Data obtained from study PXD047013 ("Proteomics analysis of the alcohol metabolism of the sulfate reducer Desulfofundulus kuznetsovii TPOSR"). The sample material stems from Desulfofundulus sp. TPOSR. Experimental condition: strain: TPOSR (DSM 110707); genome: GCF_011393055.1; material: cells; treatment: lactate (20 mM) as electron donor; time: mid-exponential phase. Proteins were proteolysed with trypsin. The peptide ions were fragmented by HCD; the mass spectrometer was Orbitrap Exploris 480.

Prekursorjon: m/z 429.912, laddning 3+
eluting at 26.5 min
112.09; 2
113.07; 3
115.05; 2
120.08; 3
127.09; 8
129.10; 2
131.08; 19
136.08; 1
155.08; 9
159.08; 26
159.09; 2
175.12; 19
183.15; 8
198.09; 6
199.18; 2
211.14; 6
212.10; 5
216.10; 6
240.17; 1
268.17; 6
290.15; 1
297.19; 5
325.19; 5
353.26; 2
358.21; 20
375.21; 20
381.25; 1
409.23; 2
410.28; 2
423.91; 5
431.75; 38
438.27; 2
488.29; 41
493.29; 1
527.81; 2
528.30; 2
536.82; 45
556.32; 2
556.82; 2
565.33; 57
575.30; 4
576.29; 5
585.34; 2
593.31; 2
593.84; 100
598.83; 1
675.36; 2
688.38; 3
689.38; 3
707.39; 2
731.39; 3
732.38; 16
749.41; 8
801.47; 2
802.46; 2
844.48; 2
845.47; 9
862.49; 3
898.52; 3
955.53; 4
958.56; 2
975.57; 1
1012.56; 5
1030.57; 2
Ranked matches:
- TGGPLIGVFRDR (confidence 0.99)
Mods: none
Monoisotopic mass: 1286.7095 Da
Intensity explained: 90%
Cleavages seen: 8 of 11
Measured neutral mass: 1286.714 Da
Residues the ladder does not order: G7-R10
Matched peaks: y11^2+ 593.84; y10^2+ 565.33; y9^2+ 536.82; y8^2+ 488.29; y7^2+ 431.75; b2 159.08; y9^3+ 358.21; y6^2+ 375.21; a2 131.08; y1 175.12; y6-17 732.38; y7-17 845.47; internal-GP 155.08; internal-GP-28 127.09; y6 749.41; internal-PL-28 183.15; internal-GPL 268.17; b3-18 198.09; b3 216.10; internal-PL 211.14; internal-GGP 212.10; precursor-18^3+ 423.91; y4-17 576.29; internal-GGPL 325.19; y7 862.49; y6-18 731.39; F immonium 120.08; y10-17^2+ 556.82; y9-17^2+ 528.30; R-17 immonium 112.09; internal-GG 115.05; y8-17 958.56; y7-18 844.48; y5-17 675.36; y9-18^2+ 527.81; y10-18^2+ 556.32; y2 290.15; internal-GPLI 381.25; y8 975.57